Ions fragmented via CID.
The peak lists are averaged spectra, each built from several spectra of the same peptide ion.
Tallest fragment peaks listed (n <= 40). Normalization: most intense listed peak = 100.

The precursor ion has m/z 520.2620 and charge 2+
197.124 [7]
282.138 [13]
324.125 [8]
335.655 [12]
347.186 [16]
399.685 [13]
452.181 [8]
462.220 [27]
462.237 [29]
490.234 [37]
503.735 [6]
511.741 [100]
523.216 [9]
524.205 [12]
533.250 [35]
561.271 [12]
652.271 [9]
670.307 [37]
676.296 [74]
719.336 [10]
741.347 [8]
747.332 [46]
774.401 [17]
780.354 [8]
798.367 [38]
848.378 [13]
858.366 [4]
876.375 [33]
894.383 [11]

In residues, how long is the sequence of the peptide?
Residue count: 10.

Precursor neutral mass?
Evaluating 2 × (m/z − 1.00728) gives 1038.509 Da.

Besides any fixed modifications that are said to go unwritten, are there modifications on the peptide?
No, there is none to report.

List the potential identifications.
QIGAHADAEK
Reliability: firm, 99%
Runners-up: none in contention

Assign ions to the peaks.
511.741 (p-NH3^2); 676.296 (b7-NH3); 747.332 (b8-NH3); 798.367 (y8); 490.234 (b5-NH3); 670.307 (y6); 533.250 (y5); 876.375 (b9-NH3); 462.220 (y4); 347.186 (y3); 282.138 (b3-NH3); 399.685 (y8^2); 335.655 (y6^2); 561.271 (b6-NH3); 741.347 (y7); 324.125 (int(HAD)); 780.354 (y8-H2O)